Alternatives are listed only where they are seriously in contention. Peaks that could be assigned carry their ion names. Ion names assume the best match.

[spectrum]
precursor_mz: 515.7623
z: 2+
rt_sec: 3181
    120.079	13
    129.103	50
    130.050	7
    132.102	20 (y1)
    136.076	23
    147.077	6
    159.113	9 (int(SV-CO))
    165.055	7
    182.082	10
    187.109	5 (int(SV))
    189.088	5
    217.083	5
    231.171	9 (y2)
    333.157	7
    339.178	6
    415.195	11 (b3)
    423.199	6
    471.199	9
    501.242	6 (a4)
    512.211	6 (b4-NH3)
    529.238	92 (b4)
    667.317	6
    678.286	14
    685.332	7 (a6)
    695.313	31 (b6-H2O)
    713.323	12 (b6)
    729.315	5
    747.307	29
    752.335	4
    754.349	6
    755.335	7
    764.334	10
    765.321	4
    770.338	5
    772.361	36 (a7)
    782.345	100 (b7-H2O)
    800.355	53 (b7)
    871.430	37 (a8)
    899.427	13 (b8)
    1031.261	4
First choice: REENPSSVL
Probability: 0.99
Next best: -
Chemical formula: C42H71N13O17; Mass error: +0.9 ppm; Bonds covered: 5 of 8; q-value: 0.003; Neutral mass: 1029.510 Da

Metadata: Species sampled: Homo sapiens. Conditions of this sample: material: lung tumor tissue; clinical group: non-small cell lung carcinoma; extract: MHC class I immunoprecipitation (W6/32), eluted peptides. Keep in mind that nobody digested this sample with a protease before measuring it. Spectrometer: orbitrap.